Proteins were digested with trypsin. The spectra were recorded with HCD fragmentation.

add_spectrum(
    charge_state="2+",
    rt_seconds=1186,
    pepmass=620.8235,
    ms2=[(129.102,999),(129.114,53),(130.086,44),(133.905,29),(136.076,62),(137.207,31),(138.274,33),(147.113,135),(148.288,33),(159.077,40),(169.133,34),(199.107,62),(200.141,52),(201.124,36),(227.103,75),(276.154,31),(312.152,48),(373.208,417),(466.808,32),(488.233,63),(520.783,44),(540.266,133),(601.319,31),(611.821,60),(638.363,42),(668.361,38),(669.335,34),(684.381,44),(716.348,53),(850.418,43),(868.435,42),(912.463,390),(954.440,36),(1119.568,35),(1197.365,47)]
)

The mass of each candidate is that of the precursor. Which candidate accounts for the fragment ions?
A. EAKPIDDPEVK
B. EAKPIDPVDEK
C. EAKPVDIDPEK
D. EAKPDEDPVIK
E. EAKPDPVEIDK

Option C. Matches among the b and y ions: 3 for A, 4 for B, 9 for C, 3 for D and 3 for E.

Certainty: 99%
Peak identities: [(129.10, "y1-H2O"), (130.09, "y1-NH3"), (147.11, "y1"), (199.11, "int PE-CO"), (227.10, "int PE"), (276.15, "y2"), (312.15, "b3-NH3"), (373.21, "y3"), (488.23, "y4"), (520.78, "y9²⁺"), (540.27, "int PVDID"), (601.32, "y5"), (611.82, "precursor-H2O²⁺"), (716.35, "y6"), (850.42, "b8-H2O"), (868.44, "b8"), (912.46, "y8")]